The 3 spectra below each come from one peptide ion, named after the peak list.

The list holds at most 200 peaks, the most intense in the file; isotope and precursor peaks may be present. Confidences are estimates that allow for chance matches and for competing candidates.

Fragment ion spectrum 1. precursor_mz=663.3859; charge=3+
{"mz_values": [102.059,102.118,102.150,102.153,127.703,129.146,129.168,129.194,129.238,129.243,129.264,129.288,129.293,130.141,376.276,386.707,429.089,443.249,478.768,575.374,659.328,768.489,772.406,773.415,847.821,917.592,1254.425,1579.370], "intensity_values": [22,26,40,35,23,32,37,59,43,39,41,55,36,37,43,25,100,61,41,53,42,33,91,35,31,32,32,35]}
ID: (tmt)-DDGAAILAAVSSIAQK(tmt)
Match confidence: 0.90
Not ruled out: none in contention
Share of listed intensity explained: 26%; Backbone bonds with an ion: 4 of 15; Protein's organism: Rattus norvegicus
Annotated peaks:
y1 +K(tmt): 376.276
y3 +AQ: 575.374
b5: 659.328
b6 +I: 772.406
reporter: 130.141
b6 M+1: 773.415

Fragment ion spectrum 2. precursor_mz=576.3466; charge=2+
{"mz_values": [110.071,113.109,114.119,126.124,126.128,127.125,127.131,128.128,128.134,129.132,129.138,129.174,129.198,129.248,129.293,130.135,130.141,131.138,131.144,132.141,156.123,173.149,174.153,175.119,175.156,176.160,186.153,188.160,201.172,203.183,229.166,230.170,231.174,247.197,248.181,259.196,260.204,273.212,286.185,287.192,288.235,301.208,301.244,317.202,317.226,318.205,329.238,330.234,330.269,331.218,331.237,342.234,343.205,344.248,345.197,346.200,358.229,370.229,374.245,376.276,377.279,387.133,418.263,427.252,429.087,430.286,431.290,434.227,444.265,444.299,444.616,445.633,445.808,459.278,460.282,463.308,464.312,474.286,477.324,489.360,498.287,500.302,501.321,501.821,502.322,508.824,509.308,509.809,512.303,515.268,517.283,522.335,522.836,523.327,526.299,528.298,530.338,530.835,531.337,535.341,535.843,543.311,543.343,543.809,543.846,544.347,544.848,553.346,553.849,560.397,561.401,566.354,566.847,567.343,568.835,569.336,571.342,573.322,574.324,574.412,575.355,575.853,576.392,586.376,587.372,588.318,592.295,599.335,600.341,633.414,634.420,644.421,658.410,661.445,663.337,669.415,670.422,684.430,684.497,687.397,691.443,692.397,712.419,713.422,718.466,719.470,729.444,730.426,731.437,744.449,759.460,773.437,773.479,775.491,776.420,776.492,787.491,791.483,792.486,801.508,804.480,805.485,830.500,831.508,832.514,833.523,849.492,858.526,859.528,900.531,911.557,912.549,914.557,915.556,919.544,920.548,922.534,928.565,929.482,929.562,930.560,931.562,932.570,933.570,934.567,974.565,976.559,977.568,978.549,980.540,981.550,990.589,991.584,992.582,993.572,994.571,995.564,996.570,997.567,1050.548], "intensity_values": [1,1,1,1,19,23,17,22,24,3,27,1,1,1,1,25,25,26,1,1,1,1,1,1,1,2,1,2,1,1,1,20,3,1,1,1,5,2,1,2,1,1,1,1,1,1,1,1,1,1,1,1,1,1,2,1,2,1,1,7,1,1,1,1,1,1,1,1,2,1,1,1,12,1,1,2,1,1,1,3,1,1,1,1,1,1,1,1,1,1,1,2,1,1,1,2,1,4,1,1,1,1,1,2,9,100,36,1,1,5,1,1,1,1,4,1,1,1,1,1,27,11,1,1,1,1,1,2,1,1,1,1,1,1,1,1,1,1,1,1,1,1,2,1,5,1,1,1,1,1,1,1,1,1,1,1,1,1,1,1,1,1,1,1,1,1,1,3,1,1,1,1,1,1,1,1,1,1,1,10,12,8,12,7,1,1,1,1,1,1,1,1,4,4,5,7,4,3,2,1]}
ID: (tmt)-GM(ox)GTALK(tmt)
Match confidence: 0.90
Not ruled out: none in contention
Share of listed intensity explained: 62%; Backbone bonds with an ion: 6 of 6; Protein's organism: Rattus norvegicus
Annotated peaks:
y1 +K(tmt): 376.276
y2 +L: 489.360
y3 +A: 560.397
y4 +T: 661.445
y5 +G: 718.466
b1 +(tmt)-G: 287.192
b2 +M(ox): 434.227
b4 +GT: 592.295
b5 +A: 663.337
b6 +L: 776.420
y4-NH3: 644.421
y6-CH4SO: 801.508
b2-CH4SO: 370.229
b3-CH4SO: 427.252
b4-CH4SO: 528.298
b5-CH4SO: 599.335
b6-CH4SO: 712.419
a1: 259.196
p-CH4SO 2+: 544.347
tag ion: 230.170
reporter: 126.124
reporter: 126.128
reporter: 127.125
reporter: 127.131
reporter: 128.128
reporter: 128.134
reporter: 129.132
reporter: 129.138
reporter: 130.135
reporter: 130.141
reporter: 131.138
reporter: 131.144
reporter M+1: 132.141
tag ion M+1: 231.174
y1 M+1: 377.279
p-CH4SO 2+ M+1: 544.848
y3 M+1: 561.401
b5-CH4SO M+1: 600.341
b6-CH4SO M+1: 713.422
y5 M+1: 719.470

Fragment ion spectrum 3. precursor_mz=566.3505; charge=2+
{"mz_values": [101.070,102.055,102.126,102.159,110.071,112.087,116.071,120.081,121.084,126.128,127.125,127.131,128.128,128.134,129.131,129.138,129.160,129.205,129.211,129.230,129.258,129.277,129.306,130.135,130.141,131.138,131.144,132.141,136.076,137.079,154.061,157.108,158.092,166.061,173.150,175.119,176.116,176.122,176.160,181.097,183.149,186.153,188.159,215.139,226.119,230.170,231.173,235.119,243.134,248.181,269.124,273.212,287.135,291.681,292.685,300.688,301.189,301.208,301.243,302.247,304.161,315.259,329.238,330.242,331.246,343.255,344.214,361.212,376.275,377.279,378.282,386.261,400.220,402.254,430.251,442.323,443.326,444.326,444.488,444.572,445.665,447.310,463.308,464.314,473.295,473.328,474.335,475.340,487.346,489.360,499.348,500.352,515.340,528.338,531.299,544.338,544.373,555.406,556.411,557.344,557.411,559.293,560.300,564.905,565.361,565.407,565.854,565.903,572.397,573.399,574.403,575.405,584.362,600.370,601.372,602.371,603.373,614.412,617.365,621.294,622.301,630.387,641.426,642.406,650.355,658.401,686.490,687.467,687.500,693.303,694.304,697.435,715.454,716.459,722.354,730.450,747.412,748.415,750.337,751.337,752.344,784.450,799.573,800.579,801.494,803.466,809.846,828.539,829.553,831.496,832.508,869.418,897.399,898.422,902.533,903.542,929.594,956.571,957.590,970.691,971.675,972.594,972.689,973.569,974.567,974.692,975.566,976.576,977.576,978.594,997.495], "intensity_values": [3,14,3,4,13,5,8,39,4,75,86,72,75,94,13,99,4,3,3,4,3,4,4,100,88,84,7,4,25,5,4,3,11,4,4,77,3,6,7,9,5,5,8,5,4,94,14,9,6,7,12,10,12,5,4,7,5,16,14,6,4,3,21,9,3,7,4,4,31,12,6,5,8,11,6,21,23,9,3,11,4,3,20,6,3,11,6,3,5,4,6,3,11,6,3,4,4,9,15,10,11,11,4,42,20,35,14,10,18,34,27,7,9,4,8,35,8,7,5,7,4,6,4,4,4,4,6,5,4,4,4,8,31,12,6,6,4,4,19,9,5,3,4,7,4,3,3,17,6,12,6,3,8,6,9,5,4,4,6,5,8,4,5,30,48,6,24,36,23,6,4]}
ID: (tmt)-ATLSLLER
Match confidence: 0.99
Not ruled out: none in contention
Share of listed intensity explained: 51%; Backbone bonds with an ion: 7 of 7
Annotated peaks:
y1 +R: 175.119
y2 +E: 304.161
y5 +SLL: 617.365
y6 +L: 730.450
y7 +T: 831.496
b1 +(tmt)-A: 301.208
b2 +T: 402.254
b3 +L: 515.340
b4 +S: 602.371
b5 +L: 715.454
b6 +L: 828.539
b7 +E: 957.590
y1-H2O: 157.108
y1-NH3: 158.092
y2-NH3: 287.135
y3-NH3: 400.220
b4-H2O: 584.362
a1: 273.212
a3: 487.346
p-H2O 2+: 557.344
imm E: 102.055
imm R-NH3: 112.087
tag ion: 230.170
reporter: 126.128
reporter: 127.125
reporter: 127.131
reporter: 128.128
reporter: 128.134
reporter: 129.131
reporter: 129.138
reporter: 130.135
reporter: 130.141
reporter: 131.138
reporter: 131.144
reporter M+1: 132.141
y1 M+1: 176.122
tag ion M+1: 231.173
b4 M+1: 603.373
b5 M+1: 716.459

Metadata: Species sampled: Rattus norvegicus. The study asks how glucose stimulation changes protein phosphorylation and kinase activity over time in insulin-secreting rat beta-cells. INS-1E cells were exposed to high glucose (16.7 mM) or kept at low glucose (2.5 mM) for 5, 30 and 60 min. Samples were TMT10plex-multiplexed, so each run holds several conditions, and both phospho-enriched and non-enriched fractions were analysed. Protease for the digest: trypsin. The mass spectrometer used for acquisition was LTQ Orbitrap Elite.